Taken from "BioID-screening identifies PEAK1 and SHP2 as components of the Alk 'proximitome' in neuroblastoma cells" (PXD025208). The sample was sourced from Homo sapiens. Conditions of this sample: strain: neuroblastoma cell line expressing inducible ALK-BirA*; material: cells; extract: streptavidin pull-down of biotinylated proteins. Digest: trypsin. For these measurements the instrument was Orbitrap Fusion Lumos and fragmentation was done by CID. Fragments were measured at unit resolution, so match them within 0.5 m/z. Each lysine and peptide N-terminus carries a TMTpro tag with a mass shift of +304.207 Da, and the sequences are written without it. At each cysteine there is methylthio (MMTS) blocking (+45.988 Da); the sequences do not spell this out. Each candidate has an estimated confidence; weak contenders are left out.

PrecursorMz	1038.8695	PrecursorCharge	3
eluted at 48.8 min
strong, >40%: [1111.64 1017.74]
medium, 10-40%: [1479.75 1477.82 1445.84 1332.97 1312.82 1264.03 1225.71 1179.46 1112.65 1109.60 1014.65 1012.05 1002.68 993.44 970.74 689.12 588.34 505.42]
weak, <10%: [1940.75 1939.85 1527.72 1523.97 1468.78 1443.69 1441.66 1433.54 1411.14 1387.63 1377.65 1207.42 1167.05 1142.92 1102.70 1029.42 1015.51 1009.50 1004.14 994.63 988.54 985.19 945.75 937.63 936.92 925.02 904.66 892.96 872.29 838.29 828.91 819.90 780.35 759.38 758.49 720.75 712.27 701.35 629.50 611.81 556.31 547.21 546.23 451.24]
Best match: GPAVEGGHVNM[+15.9949]AFSQSNPPSELHK, 99%
Mods: oxidation on M11
Theoretical neutral mass: 3113.5850 Da
Precursor error: +0.5 ppm
Source protein: ALK tyrosine kinase receptor (ALK, Q9UM73)
Taxon: Homo sapiens
Stretches of unproven order: G1-V4, M11-F13, S14-Q15, P19-S20
Ions assigned: y7 (1111.64) | b17^2 (1002.68) | y7+i (1112.65) | y6 (1014.65) | b17-H2O^2 (993.44) | y2 (588.34) | b23^2 (1332.97) | y8 (1225.71) | y9 (1312.82) | b22^2 (1264.03) | y19^2 (1179.46) | b8^2 (505.42) | b7 (872.29) | b15-H2O^2 (892.96) | y3 (701.35) | b5 (758.49) | b20^2 (1142.92) | b4 (629.50) | y15^2 (1004.14) | b16^2 (945.75) | b8 (1009.50) | y6+i (1015.51) | y1 (451.24) | y7^2 (556.31) | y11 (1527.72) | b10^2 (611.81)